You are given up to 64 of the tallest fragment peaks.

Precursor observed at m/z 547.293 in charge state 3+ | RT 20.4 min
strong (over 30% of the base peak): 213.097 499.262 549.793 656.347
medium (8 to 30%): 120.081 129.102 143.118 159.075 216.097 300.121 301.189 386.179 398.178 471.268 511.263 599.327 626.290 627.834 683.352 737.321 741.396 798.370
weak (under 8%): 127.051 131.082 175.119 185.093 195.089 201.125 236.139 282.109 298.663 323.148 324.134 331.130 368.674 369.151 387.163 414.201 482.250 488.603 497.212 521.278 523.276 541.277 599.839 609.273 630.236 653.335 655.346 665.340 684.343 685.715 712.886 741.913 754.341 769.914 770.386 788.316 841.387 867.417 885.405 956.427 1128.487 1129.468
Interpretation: TGGIGGVGGTGGVGNRAPR
How sure: high
Modified residues: none
Explained intensity: 35%
Backbone bonds with an ion: 9 of 18
Observed mass: 1638.857 Da
What each peak is:
  131.082 a2
  159.075 b2
  175.119 y1
  216.097 b3
  298.663 y5-NH3^2
  521.278 y11^2
  541.277 y12-NH3^2
  549.793 y12^2
  599.327 y13^2
  627.834 y14^2
  653.335 y6-NH3
  656.347 b9
  712.886 y16^2
  741.396 y17^2
  769.914 y18^2
Further peaks fit a co-eluting peptide: DRNLPSDSQDLGQHG, charge 3, m/z 546.92; its peaks: y2 213.097, b3 386.179, y4 398.178, b4 499.262, y5 511.263, y6 626.290, y7 754.341, b7 798.370, b8 885.405, b10 1128.487

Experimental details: The biological source of the sample is Homo sapiens. Sample details: material: blood serum; clinical group: healthy; extract: endogenous peptides (below 10 kDa ultrafiltrate, C18 desalted). The peptides were measured without protease digestion. The instrument in this experiment was Q Exactive HF.